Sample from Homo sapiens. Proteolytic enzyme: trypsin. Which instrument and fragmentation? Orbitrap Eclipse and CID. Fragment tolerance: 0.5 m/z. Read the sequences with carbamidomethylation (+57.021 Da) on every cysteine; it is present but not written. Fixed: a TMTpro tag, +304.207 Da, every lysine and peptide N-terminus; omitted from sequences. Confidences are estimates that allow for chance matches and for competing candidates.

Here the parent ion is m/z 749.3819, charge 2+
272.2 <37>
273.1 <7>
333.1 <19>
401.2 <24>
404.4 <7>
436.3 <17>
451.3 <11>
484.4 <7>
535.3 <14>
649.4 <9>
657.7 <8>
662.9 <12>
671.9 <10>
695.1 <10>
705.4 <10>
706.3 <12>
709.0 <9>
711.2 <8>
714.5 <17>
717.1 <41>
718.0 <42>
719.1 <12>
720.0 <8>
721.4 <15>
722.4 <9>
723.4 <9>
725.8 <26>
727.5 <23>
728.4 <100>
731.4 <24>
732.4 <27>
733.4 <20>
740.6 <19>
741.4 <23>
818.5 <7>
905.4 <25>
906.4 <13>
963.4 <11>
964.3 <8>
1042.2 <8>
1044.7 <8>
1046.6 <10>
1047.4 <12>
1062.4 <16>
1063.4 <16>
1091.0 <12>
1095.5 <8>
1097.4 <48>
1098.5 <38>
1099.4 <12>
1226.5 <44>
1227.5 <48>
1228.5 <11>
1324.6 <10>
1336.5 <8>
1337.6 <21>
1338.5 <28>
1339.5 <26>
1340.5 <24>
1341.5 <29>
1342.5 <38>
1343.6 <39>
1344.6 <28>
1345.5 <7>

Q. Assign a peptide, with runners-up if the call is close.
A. MVSTSATDEPR - 0.99

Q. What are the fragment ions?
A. b(8) at 1097.4, b(9) at 1226.5, b(8) isotope at 1098.5, y(2) at 272.2, y(3) at 401.2, parent-H2O(2+) at 740.6, b(1) at 436.3, y(10) at 1062.4, b(2) at 535.3, y(9) at 963.4, b(4)-H2O at 705.4, y(9) isotope at 964.3

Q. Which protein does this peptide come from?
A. Patatin-like phospholipase domain-containing protein 6 (PNPLA6, Q8IY17), residues 370 to 380.

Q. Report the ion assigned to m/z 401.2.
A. m/z 401.2, ion y(3), the last 3 residues (EPR), charge 1+.

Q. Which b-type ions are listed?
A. b1, b2, b8 and b9.